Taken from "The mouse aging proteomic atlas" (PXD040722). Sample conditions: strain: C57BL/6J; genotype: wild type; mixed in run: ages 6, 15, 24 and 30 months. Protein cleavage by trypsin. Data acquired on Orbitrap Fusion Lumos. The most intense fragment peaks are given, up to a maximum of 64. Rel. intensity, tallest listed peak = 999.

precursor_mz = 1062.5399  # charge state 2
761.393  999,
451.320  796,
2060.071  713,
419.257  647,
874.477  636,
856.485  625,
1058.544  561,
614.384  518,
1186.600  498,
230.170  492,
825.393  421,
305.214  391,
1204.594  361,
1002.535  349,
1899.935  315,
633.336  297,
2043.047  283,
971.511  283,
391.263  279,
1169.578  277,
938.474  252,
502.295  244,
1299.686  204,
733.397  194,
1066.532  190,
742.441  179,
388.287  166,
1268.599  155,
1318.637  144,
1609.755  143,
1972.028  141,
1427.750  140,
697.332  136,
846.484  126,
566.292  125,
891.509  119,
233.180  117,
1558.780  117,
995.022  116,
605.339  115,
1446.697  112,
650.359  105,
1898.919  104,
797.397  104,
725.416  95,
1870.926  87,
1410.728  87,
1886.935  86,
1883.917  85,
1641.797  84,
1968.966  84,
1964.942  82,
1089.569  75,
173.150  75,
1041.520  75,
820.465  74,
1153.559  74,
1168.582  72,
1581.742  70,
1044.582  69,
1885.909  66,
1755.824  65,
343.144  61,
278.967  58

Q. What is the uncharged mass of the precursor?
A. 2123.065 Da = 2 × (m/z − 1.00728).

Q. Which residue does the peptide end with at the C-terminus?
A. Lysine, symbol K.

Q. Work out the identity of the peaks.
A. 451.320 [y1 +K(tmtpro)], 614.384 [y2 +Y], 742.441 [y3 +Q], 856.485 [y4 +N], 971.511 [y5 +D], 1058.544 [y6 +S], 1186.600 [y7 +Q], 1299.686 [y8 +I], 1427.750 [y9 +Q], 1558.780 [y10 +M], 419.257 [b1 +(tmtpro)-N], 566.292 [b2 +M(ox)], 697.332 [b3 +M], 825.393 [b4 +Q], 938.474 [b5 +I], 1066.532 [b6 +Q], 1153.559 [b7 +S], 1268.599 [b8 +D], 725.416 [y3-NH3], 1041.520 [y6-NH3], 1168.582 [y7-H2O], 1169.578 [y7-NH3], 1410.728 [y9-NH3], 502.295 [b2-CH4SO], 633.336 [b3-CH4SO], 761.393 [b4-CH4SO], 874.477 [b5-CH4SO], 1002.535 [b6-CH4SO], 1089.569 [b7-CH4SO], 1204.594 [b8-CH4SO], 1318.637 [b9-CH4SO], 1446.697 [b10-CH4SO], 1609.755 [b11-CH4SO], 391.263 [a1], 797.397 [a4], 305.214 [whole tag]

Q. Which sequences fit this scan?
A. (tmtpro)-NM(ox)MQIQSDNQYK(tmtpro) [0.99]

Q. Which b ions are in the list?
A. b1, b2, b3, b4, b5, b6, b7 and b8.

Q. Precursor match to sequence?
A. Theory gives m/z 1062.5391; the error is then +0.7 ppm.